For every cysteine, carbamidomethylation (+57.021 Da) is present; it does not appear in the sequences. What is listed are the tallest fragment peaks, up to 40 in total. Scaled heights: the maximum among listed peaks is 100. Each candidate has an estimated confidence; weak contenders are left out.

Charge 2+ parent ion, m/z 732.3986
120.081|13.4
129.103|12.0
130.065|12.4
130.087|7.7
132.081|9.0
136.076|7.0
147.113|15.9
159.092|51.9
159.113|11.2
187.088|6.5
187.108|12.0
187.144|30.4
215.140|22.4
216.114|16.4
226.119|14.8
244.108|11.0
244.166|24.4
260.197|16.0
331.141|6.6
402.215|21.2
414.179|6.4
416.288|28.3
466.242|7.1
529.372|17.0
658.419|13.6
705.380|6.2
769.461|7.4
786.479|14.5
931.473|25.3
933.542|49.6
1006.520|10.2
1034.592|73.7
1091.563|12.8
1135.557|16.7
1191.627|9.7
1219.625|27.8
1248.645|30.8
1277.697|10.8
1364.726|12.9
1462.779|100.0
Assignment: VSGWTFQEIGVLK (99%)
Modified residues: none; Formula: C69H106N16O19; Calculated monoisotopic mass: 1462.7820 Da; Error: +0.4 ppm; Bond coverage: 10 of 12; From protein: Dolichyl-diphosphooligosaccharide--protein glycosyltransferase subunit WBP1 (SMACR_01348, A0A8S8ZQY6); Order not shown by the fragments: G3-W4, G10-V11
Fragment assignments:
| m/z | ion |
|---|---|
| 147.113 | y1 |
| 260.197 | y2 |
| 416.288 | y4 |
| 529.372 | y5 |
| 658.419 | y6 |
| 786.479 | y7 |
| 933.542 | y8 |
| 1034.592 | y9 |
| 1277.697 | y11 |
| 1364.726 | y12 |
| 187.108 | b2 |
| 129.103 | y1-18 |
| 130.087 | y1-17 |
| 769.461 | y7-17 |
| 226.119 | b3-18 |
| 159.113 | a2 |
| 216.114 | int(GW-28) |
| 244.108 | int(GW) |
| 331.141 | int(SGW) |
| 120.081 | immonium F |
| 159.092 | immonium W |

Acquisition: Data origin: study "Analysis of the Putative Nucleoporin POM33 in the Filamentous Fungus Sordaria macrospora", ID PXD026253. Biological source: Sordaria macrospora. The sample: material: mycelium; medium: biomalt maize medium (BMM), liquid; time: 3 days growth; extract: anti-TagRFP-T pulldown, in-gel tryptic digest. Proteins were digested with trypsin. Spectrometer: Q Exactive HF. Processing: isotope clusters collapsed and converted to charge 1; other peaks left as measured.